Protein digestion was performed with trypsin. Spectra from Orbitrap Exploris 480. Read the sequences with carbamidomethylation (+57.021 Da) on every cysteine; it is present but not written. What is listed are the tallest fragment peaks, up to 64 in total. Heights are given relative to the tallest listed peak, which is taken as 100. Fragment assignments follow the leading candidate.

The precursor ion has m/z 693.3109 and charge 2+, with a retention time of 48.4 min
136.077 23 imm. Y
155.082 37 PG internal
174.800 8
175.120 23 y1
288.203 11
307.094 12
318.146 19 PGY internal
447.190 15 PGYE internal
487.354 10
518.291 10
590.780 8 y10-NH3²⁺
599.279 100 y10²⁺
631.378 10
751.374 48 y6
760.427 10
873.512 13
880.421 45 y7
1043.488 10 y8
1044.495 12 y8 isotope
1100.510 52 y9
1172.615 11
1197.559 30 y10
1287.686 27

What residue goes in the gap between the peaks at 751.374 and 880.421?
Between the peaks lies a gap of 129.047, matching glutamate (E), for which the residue mass is 129.043.

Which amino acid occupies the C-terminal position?
R (arginine).

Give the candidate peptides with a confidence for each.
#1 GMPGYEGYLNER: confident

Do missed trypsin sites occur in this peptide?
Missed sites: 0.

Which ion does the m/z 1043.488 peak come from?
m/z 1043.488, ion y8, the last 8 residues (YEGYLNER), charge 1+.

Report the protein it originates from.
DNA, SC113 (AO090120000416, Q2U618, Aspergillus oryzae), residues 97 to 108.